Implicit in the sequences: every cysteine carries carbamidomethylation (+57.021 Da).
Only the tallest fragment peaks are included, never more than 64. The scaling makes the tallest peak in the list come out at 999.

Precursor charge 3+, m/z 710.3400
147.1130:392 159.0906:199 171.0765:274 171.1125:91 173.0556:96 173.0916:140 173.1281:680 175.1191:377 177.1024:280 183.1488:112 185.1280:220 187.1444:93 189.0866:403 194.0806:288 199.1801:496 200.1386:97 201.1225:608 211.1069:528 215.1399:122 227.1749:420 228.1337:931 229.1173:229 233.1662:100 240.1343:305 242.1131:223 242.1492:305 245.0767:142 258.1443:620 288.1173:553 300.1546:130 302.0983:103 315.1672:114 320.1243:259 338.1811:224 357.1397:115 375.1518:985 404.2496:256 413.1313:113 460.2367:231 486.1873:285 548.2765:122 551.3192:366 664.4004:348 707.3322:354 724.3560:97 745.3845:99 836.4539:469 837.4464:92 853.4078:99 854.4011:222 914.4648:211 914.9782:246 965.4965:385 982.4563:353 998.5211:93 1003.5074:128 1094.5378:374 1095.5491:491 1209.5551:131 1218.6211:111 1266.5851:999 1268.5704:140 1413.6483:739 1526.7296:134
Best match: VQSTADIFGDEEGDLFKEK as its M+1 isotope (highly likely)
Modifications: none
Molecular formula: C93H142N22O35
Share of listed intensity explained: 63%
Bonds covered: 13 of 18
Precursor neutral mass: 2127.998 Da (M+1 peak)
Order taken from the database: V1-Q2, T4-D6, G13-D14, K17-E18
Peak assignments: 147.1130 y1 | 404.2496 y3 | 551.3192 y4 | 664.4004 y5 | 836.4539 y7 | 965.4965 y8 | 1094.5378 y9 | 1209.5551 y10 | 1266.5851 y11 | 1413.6483 y12 | 707.3322 y12++ | 1526.7296 y13 | 228.1337 b2 | 315.1672 b3 | 258.1443 y2-H2O | 211.1069 b2-NH3 | 982.4563 b18-H2O++ | 200.1386 a2 | 171.0765 int(ST-H2O) | 173.0556 int(GD) | 173.0916 int(TA) | 189.0866 int(ST) | 201.1225 int(DI-CO) | 229.1173 int(DI) | 245.0767 int(DE) | 288.1173 int(TAD) | 300.1546 int(ADI) | 302.0983 int(GDE) | 320.1243 int(FGD) | 375.1518 int(STAD) | 1095.5491 y9 isotope

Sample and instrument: Material from Homo sapiens was analysed. Recorded for this sample: clinical group: rheumatoid arthritis; material: CD4+ T cells; treatment: tocilizumab; time: 4 months; method: LC-MS/MS Q Exactive. Digest: trypsin. Fragmentation used: HCD.